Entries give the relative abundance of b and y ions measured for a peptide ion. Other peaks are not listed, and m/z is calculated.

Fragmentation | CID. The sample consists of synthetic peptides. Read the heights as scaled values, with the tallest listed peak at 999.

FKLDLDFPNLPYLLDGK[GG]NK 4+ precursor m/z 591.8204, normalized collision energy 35
276.171/10 b2
338.175/20 y5(2+)
366.700/30 b6(2+)
387.880/20 y9(3+)
394.717/20 y6(2+)
440.234/170 b7(2+)
488.761/30 b8(2+)
495.940/649 y12(3+)
504.282/10 b4
545.782/200 b9(2+)
560.315/30 y4
581.317/160 y9(2+)
583.305/30 y14(3+)
602.324/50 b10(2+)
617.366/20 b5
637.859/40 y10(2+)
650.850/10 b11(2+)
675.342/60 y5
694.880/90 y11(2+)
697.037/10 y17(3+)
732.393/140 b6
743.407/999 y12(2+)
788.426/50 y6
816.941/20 y13(2+)
845.466/10 b14(2+)
874.454/20 y14(2+)
879.461/170 b7

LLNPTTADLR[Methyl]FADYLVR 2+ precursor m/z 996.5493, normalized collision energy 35
387.271/10 y3
550.335/999 y4
583.838/539 y9(2+)
628.854/10 b11(2+)
641.351/30 y10(2+)
665.362/40 y5
736.399/50 y6
777.917/10 y13(2+)
803.417/20 b14(2+)
826.430/150 b8
859.959/20 b15(2+)
883.467/170 y7
909.493/10 b16(2+)
939.515/20 b9
1109.631/30 b10
1166.668/140 y9
1256.700/20 b11
1281.695/10 y10
1327.737/20 b12
1442.764/929 b13
1605.827/10 b14
1817.980/60 b16

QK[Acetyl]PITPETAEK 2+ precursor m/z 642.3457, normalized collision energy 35
299.171/210 b2
448.240/30 y4
493.264/559 y9(2+)
509.308/10 b4
577.283/20 y5
578.316/30 y10(2+)
610.356/20 b5
674.336/450 y6
775.383/250 y7
888.467/20 y8
985.520/999 y9
1008.536/20 b9
1137.579/20 b10

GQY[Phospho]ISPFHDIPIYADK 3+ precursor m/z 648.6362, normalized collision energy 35
186.087/10 b2
248.624/10 y4(2+)
262.140/20 y2
305.166/10 y5(2+)
333.177/20 y3
353.692/30 y6(2+)
410.234/10 y7(2+)
429.117/140 b3
467.748/20 y8(2+)
496.240/40 y4
505.710/40 b8(2+)
536.277/140 y9(2+)
542.201/70 b4
563.224/130 b9(2+)
609.324/90 y5
619.766/250 b10(2+)
629.233/120 b5
658.338/120 y11(2+)
668.292/10 b11(2+)
701.854/320 y12(2+)
706.377/280 y6
724.834/20 b12(2+)
726.286/20 b6
758.396/360 y13(2+)
806.366/10 b13(2+)
819.461/60 y7
841.884/40 b14(2+)
873.354/30 b7
879.911/999 y14(2+)
899.398/40 b15(2+)
934.488/100 y8
1071.547/30 y9
1125.440/10 b9
1238.524/20 b10

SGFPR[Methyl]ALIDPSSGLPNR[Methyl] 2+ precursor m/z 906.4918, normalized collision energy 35
559.299/10 b5
743.420/20 b7
760.931/20 y14(2+)
841.453/999 y8
856.504/10 b8
862.976/10 y16(2+)
956.480/20 y9
971.531/869 b9
1182.648/10 y11
1253.685/20 y12
1412.753/40 b14
1623.849/10 b16

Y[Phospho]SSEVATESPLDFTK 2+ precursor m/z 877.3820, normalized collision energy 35
248.160/10 y2
331.069/100 b2
395.229/60 y3
404.216/30 y7(2+)
418.101/50 b3
468.737/20 y8(2+)
510.256/80 y4
519.261/40 y9(2+)
547.144/100 b4
554.780/60 y10(2+)
604.314/50 y11(2+)
623.340/50 y5
646.212/360 b5
668.835/80 y12(2+)
712.351/140 y13(2+)
717.249/210 b6
720.393/420 y6
755.867/160 y14(2+)
807.425/999 y7
818.297/130 b7
936.467/210 y8
947.339/390 b8
1034.371/170 b9
1037.515/759 y9
1108.552/999 y10
1131.424/40 b10
1207.620/350 y11
1244.508/70 b11
1336.663/90 y12
1359.535/70 b12
1423.695/30 y13
1506.604/50 b13
1510.727/10 y14
1607.651/70 b14

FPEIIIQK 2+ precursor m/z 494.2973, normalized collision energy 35
245.128/250 b2
251.173/143 y4(2+)
275.171/107 y2
374.171/214 b3
388.255/178 y3
487.255/36 b4
501.340/285 y4
600.339/107 b5
614.424/464 y5
713.423/178 b6
743.466/999 y6
840.519/321 y7
841.482/250 b7

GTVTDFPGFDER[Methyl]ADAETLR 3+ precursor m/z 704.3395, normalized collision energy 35
359.193/50 b4
474.219/50 b5
537.781/110 y9(2+)
589.330/20 y5
595.294/30 y10(2+)
621.288/120 b6
668.828/20 y11(2+)
697.339/30 y12(2+)
745.865/589 y13(2+)
819.400/559 y14(2+)
876.913/599 y15(2+)
927.437/999 y16(2+)
976.971/160 y17(2+)
1037.457/10 b10

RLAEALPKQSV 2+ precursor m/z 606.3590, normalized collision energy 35
205.118/20 y2
333.177/40 y3
336.208/20 y6(2+)
371.727/10 y7(2+)
461.272/20 y4
470.272/70 b4
471.766/10 y9(2+)
504.303/340 b9(2+)
541.309/110 b5
547.819/110 b10(2+)
558.325/420 y5
654.393/999 b6
671.409/20 y6
742.446/30 y7
751.446/30 b7
879.541/450 b8
1007.600/10 b9

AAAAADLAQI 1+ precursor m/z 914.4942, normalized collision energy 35
356.193/20 b5
444.282/10 y4
471.220/70 b6
559.309/30 y5
584.304/509 b7
630.346/40 y6
655.341/819 b8
701.383/40 y7
772.420/70 y8
783.400/999 b9
843.457/40 y9

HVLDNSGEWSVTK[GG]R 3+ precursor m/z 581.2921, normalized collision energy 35
175.119/30 y1
209.132/40 y2(2+)
237.135/90 b2
259.656/10 y3(2+)
309.190/40 y4(2+)
333.664/20 b6(2+)
350.219/30 b3
352.706/110 y5(2+)
362.175/20 b7(2+)
417.257/270 y2
426.696/100 b8(2+)
445.746/509 y6(2+)
465.246/60 b4
510.267/20 y7(2+)
518.305/999 y3
519.736/370 b9(2+)
538.778/50 y8(2+)
563.252/320 b10(2+)
617.373/539 y4
639.315/50 y10(2+)
663.310/90 b12(2+)
666.321/140 b6
696.829/20 y11(2+)
704.405/809 y5
723.342/130 b7
753.371/420 y12(2+)
784.379/50 b13(2+)
802.905/80 y13(2+)
852.385/869 b8
890.484/200 y6
1019.527/20 y7
1038.464/90 b9
1125.496/40 b10
1224.564/20 b11

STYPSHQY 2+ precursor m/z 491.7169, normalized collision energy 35
182.081/140 y1
189.087/130 b2
310.140/30 y2
316.145/20 y5(2+)
352.150/90 b3
397.677/669 y6(2+)
401.180/60 b7(2+)
447.199/20 y3
448.201/20 y7(2+)
449.203/10 b4
534.231/40 y4
631.283/999 y5
673.294/20 b6
794.347/430 y6
801.353/130 b7

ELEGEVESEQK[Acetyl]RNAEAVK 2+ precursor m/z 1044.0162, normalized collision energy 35
317.218/150 y3
372.177/50 b3
429.198/60 b4
446.261/130 y4
517.298/150 y5
543.307/80 y9(2+)
558.241/140 b5
607.828/30 y10(2+)
631.341/210 y6
650.799/20 b11(2+)
651.344/350 y11(2+)
657.309/130 b6
715.865/140 y12(2+)
728.849/20 b12(2+)
765.400/320 y13(2+)
785.871/150 b13(2+)
786.352/250 b7
787.442/529 y7
821.389/440 b14(2+)
829.921/90 y14(2+)
858.432/999 y15(2+)
873.384/130 b8
885.911/330 b15(2+)
921.429/589 b16(2+)
922.953/519 y16(2+)
957.548/430 y8
970.963/240 b17(2+)
979.495/709 y17(2+)
1002.426/120 b9
1085.606/539 y9
1130.485/60 b10
1214.649/240 y10
1300.590/60 b11
1301.681/849 y11
1430.723/440 y12
1456.691/250 b12
1529.792/170 y13
1570.734/110 b13
1641.771/200 b14
1658.834/30 y14
1715.856/30 y15
1770.814/450 b15
1841.851/250 b16
1844.898/20 y16
1940.920/160 b17